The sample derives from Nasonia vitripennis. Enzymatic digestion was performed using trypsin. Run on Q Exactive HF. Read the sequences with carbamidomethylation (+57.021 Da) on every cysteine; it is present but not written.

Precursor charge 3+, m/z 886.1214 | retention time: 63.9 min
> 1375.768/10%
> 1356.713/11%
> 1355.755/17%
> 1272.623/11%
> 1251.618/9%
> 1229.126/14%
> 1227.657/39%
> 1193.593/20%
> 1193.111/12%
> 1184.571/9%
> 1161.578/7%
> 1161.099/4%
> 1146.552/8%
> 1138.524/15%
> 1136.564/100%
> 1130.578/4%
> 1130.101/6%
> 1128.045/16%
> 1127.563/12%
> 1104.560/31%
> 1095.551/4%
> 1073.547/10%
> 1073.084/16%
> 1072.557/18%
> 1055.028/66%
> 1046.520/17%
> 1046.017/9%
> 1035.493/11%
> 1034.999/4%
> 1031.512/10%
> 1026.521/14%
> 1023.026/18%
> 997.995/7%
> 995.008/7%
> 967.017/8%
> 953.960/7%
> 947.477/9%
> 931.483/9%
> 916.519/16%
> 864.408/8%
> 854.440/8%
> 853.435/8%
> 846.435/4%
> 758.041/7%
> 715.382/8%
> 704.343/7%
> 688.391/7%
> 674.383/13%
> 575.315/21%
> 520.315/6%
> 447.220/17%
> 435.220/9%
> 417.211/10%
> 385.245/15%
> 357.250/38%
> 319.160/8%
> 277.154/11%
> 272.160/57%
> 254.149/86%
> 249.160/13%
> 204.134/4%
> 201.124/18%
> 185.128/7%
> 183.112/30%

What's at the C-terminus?
That is lysine (K).

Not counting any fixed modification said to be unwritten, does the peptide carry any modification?
Yes, list oxidation on M10.

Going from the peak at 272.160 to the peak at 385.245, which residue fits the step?
The interval measures 113.085 and matches leucine or isoleucine (L/I), residue mass 113.084.

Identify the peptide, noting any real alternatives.
LSAIYGGTYM[+15.9949]LDKPVDEIVKQDGK
ID confidence: high, 99%

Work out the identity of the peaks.
b2-H2O = 183.112 | int. AI = 185.128 | b2 = 201.124 | y2 = 204.134 | int. IY-CO = 249.160 | b3-H2O = 254.149 | b3 = 272.160 | int. IY = 277.154 | y3 = 319.160 | a4 = 357.250 | b4 = 385.245 | y4 = 447.220 | y5 = 575.315 | y6 = 674.383 | y8 = 916.519 | y16²⁺ = 947.477 | y19-CH4SO²⁺ = 1023.026 | y18²⁺ = 1026.521 | y19-H2O²⁺ = 1046.017 | y19-NH3²⁺ = 1046.520 | y19²⁺ = 1055.028 | y20-CH4SO²⁺ = 1104.560 | y20-H2O²⁺ = 1127.563 | y20-NH3²⁺ = 1128.045 | y20²⁺ = 1136.564 | b21-NH3²⁺ = 1161.099 | y21²⁺ = 1193.111 | y11 = 1227.657 | y12 = 1355.755

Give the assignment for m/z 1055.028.
The peak at m/z 1055.028 is assigned to y19²⁺, which represents the last 19 residues (GGTYMLDKPVDEIVKQDGK), charge 2+.

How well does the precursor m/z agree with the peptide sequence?
That is an error of -1.6 ppm, since the calculated m/z is 886.1228.